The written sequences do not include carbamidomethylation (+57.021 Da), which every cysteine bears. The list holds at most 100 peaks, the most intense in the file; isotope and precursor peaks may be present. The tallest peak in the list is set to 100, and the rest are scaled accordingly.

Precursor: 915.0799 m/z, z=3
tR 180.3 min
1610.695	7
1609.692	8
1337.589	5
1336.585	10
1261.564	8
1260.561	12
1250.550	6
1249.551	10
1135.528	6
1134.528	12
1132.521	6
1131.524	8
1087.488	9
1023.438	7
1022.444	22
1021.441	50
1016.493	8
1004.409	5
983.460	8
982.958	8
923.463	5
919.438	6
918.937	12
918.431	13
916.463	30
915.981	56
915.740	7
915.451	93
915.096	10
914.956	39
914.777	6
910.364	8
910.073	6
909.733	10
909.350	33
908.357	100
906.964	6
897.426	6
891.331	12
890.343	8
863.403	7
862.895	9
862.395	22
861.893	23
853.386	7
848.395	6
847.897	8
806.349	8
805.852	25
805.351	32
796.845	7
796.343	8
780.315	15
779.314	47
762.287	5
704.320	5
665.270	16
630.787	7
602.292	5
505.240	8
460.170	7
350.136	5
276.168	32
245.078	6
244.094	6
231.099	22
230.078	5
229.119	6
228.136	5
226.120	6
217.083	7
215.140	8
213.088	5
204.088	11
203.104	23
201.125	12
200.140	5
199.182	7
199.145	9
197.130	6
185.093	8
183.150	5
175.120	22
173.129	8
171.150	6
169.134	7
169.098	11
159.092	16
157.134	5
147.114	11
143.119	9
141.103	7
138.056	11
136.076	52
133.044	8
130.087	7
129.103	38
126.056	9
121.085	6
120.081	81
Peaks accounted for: y1 at 175.120 | y2 at 276.168 | y4 at 505.240 | y5 at 665.270 | y6 at 779.314 | y7 at 908.357 | y8 at 1021.441 | y9 at 1134.528 | y10 at 1249.551 | y11 at 1336.585 | b2 at 231.099 | b4 at 460.170 | b9 at 1016.493 | b10 at 1131.524 | b11 at 1260.561 | b11++ at 630.787 | b12++ at 704.320 | b14 at 1609.692 | b14++ at 805.351 | b15++ at 861.893 | b16++ at 918.431 | b17++ at 982.958 | y6-NH3 at 762.287 | y7-H2O at 890.343 | y7-NH3 at 891.331 | y8-NH3 at 1004.409 | b2-H2O at 213.088 | b14-H2O++ at 796.343 | b15-NH3++ at 853.386 | a2 at 203.104 | int(LT-H2O) at 197.130 | int(DL-CO) at 201.125 | int(LT) at 215.140 | int(TD) at 217.083 | int(DL) at 229.119 | int(ND) at 230.078 | int(EN) at 244.094 | int(DE) at 245.078 | int(FSD) at 350.136 | imm F at 120.081 | imm C(cam) at 133.044 | imm F 13C at 121.085 | y6 13C at 780.315 | b14-H2O++ 13C at 796.845 | b14++ 13C at 805.852 | b14++ 13C2 at 806.349 | b15++ 13C at 862.395 | b15++ 13C2 at 862.895 | b15++ 13C3 at 863.403 | b16++ 13C at 918.937 | b16++ 13C2 at 919.438 | b17++ 13C at 983.460 | y8 13C at 1022.444 | y8 13C2 at 1023.438 | b10 13C at 1132.521 | y9 13C at 1135.528 | y10 13C at 1250.550 | b11 13C at 1261.564 | y11 13C at 1337.589 | b14 13C at 1610.695
Peptide candidates:
- TENDVDKLTDEFSDLIENCNDTR (very strong, 99%)
Modified residues: only the fixed ones
Precursor mass error: +9.2 ppm
Bonds covered: 15 of 22
Observed mass: 2742.218 Da

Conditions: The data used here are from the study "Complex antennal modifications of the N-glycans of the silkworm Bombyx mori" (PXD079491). This sample is of Bombyx mori origin. Sample details: extract: HILIC glycopeptide enrichment, trypsin in-solution digest. The digesting enzyme was trypsin. The fragmentation method was HCD, and the measurements were made on Q Exactive HF.